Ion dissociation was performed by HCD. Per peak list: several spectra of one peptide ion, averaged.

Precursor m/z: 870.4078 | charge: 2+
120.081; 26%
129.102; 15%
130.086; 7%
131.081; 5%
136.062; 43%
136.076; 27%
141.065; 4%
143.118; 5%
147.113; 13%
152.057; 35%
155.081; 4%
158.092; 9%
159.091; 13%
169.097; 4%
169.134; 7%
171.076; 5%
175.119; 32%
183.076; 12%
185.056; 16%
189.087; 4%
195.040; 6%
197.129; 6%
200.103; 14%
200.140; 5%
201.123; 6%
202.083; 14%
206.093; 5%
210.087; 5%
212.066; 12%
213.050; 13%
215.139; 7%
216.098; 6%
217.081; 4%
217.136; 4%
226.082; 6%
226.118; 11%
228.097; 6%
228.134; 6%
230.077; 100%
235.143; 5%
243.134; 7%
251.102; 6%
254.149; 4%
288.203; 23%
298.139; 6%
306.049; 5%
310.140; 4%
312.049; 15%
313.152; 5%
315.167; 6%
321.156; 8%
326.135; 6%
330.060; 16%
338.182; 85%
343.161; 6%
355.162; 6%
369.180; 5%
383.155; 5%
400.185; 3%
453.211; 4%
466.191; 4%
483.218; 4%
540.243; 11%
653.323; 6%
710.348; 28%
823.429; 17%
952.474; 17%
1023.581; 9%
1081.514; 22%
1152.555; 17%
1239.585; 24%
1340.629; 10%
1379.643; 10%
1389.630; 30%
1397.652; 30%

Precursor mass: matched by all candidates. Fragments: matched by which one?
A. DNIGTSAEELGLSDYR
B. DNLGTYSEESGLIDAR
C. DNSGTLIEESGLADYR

Pick A, DNIGTSAEELGLSDYR. Matches among the b and y ions: 16 for A, 8 for B and 5 for C.

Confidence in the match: 99%
Fragment ions: b2 230.077, y2 338.182, y1 175.119, y13 1397.652, y6 710.348, immonium Y 136.076, y11 1239.585, y9 1081.514, y7 823.429, y10 1152.555, y8 952.474, a2 202.083, b2-NH3 213.050, b2-H2O 212.066, y4 540.243, y12 1340.629, y13-H2O 1379.643, y1-NH3 158.092, y2-NH3 321.156, int EL 243.134, int EL-CO 215.139, int NI 228.134, b3-NH3 326.135, y5 653.323, b3 343.161, int LS 201.123, a3 315.167, int TS-H2O 171.076, int NI-CO 200.140, b4-NH3 383.155, y3 453.211, b5-H2O 483.218, int TS 189.087, b4 400.185